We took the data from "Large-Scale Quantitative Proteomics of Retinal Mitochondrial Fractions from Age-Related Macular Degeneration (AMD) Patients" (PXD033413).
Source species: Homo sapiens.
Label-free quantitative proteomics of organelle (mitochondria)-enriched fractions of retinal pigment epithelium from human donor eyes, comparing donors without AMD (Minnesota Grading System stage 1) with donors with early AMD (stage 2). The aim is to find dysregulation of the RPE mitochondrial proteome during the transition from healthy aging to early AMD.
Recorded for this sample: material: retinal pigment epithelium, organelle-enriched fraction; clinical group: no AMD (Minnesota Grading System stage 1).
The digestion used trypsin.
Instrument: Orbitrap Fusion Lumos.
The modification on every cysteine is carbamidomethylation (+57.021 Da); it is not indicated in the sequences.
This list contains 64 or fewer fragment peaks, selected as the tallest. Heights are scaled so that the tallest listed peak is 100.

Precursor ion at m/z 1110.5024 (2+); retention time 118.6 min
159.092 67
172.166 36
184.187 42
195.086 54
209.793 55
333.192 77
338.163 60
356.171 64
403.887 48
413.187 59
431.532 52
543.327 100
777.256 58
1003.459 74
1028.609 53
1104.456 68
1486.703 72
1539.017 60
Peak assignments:
- 333.192: y2 +WK
- 543.327: y4 +PL
- 1003.459: y8
- 356.171: b3 +AFH
- 413.187: b4 +G
- 1104.456: b9
- 338.163: b3-H2O
- 195.086: internal-HG
- 159.092: imm W
Candidates, best first: {"AFHGWNEFDISEDEPLWK": "very likely"}
PTMs: none | Protein match: Calcium-transporting ATPase type 2C member 1 (ATP2C1, P98194) | Neutral mass: 2218.990 Da